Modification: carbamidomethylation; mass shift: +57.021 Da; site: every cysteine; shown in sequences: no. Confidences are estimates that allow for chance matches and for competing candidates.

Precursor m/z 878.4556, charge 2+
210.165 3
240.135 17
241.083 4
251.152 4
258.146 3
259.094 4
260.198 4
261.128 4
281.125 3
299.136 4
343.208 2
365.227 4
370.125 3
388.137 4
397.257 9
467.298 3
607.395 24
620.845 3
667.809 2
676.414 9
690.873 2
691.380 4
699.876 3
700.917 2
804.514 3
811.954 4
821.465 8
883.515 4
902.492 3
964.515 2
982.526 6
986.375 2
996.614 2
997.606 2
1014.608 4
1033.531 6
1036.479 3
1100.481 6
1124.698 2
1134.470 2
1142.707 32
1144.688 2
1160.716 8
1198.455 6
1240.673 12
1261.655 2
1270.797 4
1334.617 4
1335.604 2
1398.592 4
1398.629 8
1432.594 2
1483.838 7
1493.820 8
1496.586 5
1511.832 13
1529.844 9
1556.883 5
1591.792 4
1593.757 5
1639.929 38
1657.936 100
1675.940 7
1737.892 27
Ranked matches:
  EEEKPLQKS[Phospho]PLHIK, 99%
Chemical formula: C75H127N20O26P
Calculated monoisotopic mass: 1754.8968 Da
Bond coverage: 8 of 13
Source protein: Telomere-associated protein RIF1 (RIF1, Q5UIP0)
Residues: 1446-1459
Residues whose order the peaks leave open: P5-Q7, P10-L11, I13-K14
Peak assignments:
| m/z | ion |
|---|---|
| 241.083 | b2-H2O |
| 259.094 | b2 |
| 260.198 | y2 |
| 370.125 | b3-H2O |
| 388.137 | b3 |
| 397.257 | y3 |
| 467.298 | KPLQ internal |
| 607.395 | y5 |
| 620.845 | y10++ |
| 676.414 | y6-H3PO4 |
| 699.876 | b12-H3PO4++ |
| 804.514 | y7-H3PO4 |
| 902.492 | y7 |
| 964.515 | b8-H2O |
| 982.526 | b8 |
| 1142.707 | y10-H3PO4 |
| 1270.797 | y11-H3PO4 |
| 1511.832 | b13-H3PO4 |
| 1591.792 | b13-H2O |

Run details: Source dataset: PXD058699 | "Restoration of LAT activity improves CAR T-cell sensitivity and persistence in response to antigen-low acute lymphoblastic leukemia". The origin of the sample is Homo sapiens. Proteolysis was carried out with trypsin. What were the spectra measured on? Q Exactive HF-X. The software merged each recognised isotope cluster into one peak at charge 1.